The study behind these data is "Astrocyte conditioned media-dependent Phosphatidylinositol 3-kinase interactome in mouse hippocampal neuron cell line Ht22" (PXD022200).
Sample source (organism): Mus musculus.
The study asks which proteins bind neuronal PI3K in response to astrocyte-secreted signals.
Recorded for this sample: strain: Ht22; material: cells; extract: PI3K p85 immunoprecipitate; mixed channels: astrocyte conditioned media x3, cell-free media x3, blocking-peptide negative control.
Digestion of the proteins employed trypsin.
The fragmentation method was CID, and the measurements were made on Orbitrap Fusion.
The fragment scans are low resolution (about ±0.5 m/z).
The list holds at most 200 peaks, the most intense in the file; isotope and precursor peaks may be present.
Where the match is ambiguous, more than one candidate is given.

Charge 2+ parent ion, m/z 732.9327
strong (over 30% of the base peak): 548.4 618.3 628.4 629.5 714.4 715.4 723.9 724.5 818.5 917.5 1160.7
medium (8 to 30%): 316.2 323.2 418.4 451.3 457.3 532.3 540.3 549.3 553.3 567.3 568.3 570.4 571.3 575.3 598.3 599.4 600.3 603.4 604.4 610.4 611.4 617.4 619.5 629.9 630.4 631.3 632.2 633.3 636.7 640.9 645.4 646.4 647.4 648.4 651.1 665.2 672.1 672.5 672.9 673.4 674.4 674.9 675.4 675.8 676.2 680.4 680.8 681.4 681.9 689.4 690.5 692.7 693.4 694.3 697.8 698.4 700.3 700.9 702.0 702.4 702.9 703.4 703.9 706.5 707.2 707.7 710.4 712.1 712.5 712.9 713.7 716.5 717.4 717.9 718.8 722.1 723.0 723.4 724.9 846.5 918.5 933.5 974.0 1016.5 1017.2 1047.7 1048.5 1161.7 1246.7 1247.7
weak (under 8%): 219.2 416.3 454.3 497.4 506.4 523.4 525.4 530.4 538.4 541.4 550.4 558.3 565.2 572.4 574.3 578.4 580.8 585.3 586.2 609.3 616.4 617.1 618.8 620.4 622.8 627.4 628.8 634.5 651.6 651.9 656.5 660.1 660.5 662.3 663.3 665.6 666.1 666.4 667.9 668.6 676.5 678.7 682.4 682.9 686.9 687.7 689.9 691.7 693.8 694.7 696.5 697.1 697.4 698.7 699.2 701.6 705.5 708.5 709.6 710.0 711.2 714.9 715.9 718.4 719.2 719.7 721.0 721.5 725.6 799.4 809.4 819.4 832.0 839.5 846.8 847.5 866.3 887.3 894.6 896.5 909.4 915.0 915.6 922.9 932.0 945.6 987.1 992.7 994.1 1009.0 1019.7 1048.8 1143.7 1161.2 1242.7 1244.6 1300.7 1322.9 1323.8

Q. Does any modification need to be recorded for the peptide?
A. Affirmative: an iTRAQ 8-plex tag on the N-terminus and an iTRAQ 8-plex tag on K8.

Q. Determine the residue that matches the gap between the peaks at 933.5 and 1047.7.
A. The distance between the peaks is 114.2, which fits the residue mass of asparagine (N), 114.0.

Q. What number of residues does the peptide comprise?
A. It has 8 residues.

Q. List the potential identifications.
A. (itraq8)-LNDAQAPK(itraq8) (confident, 98%)

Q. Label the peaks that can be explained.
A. 917.5 b_6 | 723.9 precursor-18^2 | 548.4 y_2 | 818.5 y_5 | 647.4 b_3 | 1047.7 y_7 | 846.5 b_5 | 451.3 y_1 | 918.5 b_6 13C | 532.3 b_2 | 549.3 y_2 13C | 418.4 b_1 | 1048.5 y_7 13C | 648.4 b_3 13C | 933.5 y_6 | 819.4 y_5 13C | 915.6 y_6-18 | 530.4 y_2-18

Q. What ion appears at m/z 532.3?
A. m/z 532.3 is identified as b_2, representing the first 2 residues (LN), charge 1+.

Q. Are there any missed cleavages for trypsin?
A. The peptide contains none.

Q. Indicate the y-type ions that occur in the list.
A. y1, y2, y5, y6 and y7.

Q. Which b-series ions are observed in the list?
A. b1, b2, b3, b5 and b6.